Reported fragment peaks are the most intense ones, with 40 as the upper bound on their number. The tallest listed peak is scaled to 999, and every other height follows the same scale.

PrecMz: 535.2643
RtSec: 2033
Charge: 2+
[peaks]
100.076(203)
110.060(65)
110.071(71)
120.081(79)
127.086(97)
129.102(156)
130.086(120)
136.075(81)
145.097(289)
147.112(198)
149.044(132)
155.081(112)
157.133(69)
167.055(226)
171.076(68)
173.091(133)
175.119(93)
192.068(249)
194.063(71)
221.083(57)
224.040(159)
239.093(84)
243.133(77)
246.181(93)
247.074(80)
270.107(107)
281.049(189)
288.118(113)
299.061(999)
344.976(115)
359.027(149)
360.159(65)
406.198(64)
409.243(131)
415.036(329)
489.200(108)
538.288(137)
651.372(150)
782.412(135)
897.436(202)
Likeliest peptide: ATDMIEYVK
Probability correct: 99%
Modifications: none; Calculated mass: 1068.5161 Da; Intensity explained: 40%; Bonds covered: 7 of 8; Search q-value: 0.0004; Precursor neutral mass: 1068.514 Da; Order not fixed by the main ion series: A1-T2
Assigned peaks:
y1-H2O 129.10
y1-NH3 130.09
imm. Y 136.08
a2 145.10
y1 147.11
b2-H2O 155.08
b2 173.09
y2 246.18
b3-H2O 270.11
b3 288.12
internal-DMI 360.16
internal-IEY 406.20
y3 409.24
internal-DMIE 489.20
y4 538.29
y5 651.37
y6 782.41
y7 897.44

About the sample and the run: Digestion was done with trypsin. Instrument = Q Exactive HF.